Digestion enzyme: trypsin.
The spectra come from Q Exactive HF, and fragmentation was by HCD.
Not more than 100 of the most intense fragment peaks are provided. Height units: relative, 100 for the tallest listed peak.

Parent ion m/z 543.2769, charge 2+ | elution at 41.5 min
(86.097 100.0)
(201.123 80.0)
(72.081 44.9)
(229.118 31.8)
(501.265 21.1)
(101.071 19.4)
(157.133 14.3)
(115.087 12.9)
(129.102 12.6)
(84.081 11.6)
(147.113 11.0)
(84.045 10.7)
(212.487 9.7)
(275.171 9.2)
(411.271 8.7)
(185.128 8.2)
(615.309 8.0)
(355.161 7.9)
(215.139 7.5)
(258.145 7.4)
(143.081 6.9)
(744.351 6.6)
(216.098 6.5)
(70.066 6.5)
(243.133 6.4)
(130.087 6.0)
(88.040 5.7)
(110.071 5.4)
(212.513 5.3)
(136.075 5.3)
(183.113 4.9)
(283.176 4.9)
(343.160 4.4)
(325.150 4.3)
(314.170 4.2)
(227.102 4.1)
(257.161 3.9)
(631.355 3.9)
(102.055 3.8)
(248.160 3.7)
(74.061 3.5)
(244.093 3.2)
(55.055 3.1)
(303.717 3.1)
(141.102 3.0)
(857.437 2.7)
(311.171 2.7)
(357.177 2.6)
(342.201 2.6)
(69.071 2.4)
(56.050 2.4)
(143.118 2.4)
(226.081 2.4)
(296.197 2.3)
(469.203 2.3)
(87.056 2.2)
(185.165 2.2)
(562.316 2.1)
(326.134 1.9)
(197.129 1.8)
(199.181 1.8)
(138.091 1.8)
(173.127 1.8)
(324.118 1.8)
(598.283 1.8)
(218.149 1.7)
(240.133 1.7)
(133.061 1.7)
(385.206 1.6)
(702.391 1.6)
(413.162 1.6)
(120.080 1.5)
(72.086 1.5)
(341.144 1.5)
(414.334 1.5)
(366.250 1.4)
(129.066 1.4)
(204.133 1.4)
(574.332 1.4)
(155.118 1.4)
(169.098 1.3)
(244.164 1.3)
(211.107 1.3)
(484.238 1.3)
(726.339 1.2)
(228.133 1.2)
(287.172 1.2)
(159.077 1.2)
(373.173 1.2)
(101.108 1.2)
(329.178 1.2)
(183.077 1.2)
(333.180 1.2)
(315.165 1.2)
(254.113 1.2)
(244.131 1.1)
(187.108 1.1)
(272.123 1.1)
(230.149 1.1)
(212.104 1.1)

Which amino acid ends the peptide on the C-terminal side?
K = lysine.

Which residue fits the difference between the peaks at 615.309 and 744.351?
Delta = 129.042; match: glutamate (E) (residue mass 129.043).

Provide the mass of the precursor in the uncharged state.
M = (m/z − 1.00728) × 2 = 1084.539 Da.

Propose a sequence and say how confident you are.
DLIENPEQK
Confidence in the match: very strong

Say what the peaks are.
- 70.066: immonium P
- 84.045: immonium E-H2O
- 84.081: immonium K-NH3
- 86.097: immonium L/I
- 87.056: immonium N
- 88.040: a1
- 101.071: immonium Q
- 101.108: immonium K
- 102.055: immonium E
- 129.102: y1-H2O
- 130.087: y1-NH3
- 147.113: y1
- 201.123: a2
- 211.107: b2-H2O
- 212.104: int NP
- 215.139: int IE-CO
- 216.098: int EN-CO
- 226.081: int EN-H2O
- 227.102: int PE
- 229.118: b2
- 243.133: int IE
- 244.093: int EN
- 257.161: y2-H2O
- 258.145: y2-NH3
- 275.171: y2
- 341.144: int ENP
- 342.201: b3
- 355.161: int PEQ
- 357.177: int IEN
- 469.203: int NPEQ
- 484.238: y4-NH3
- 501.265: y4
- 598.283: y5-NH3
- 615.309: y5
- 726.339: y6-H2O
- 744.351: y6
- 857.437: y7

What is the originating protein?
DNA polymerase I (polA, A0ABM9MRW5), residues 378 to 386.

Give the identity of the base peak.
m/z 86.097 is immonium L/I: the immonium ion of leucine or isoleucine.

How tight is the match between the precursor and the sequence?
Theory gives m/z 543.2773; the error is then -0.7 ppm.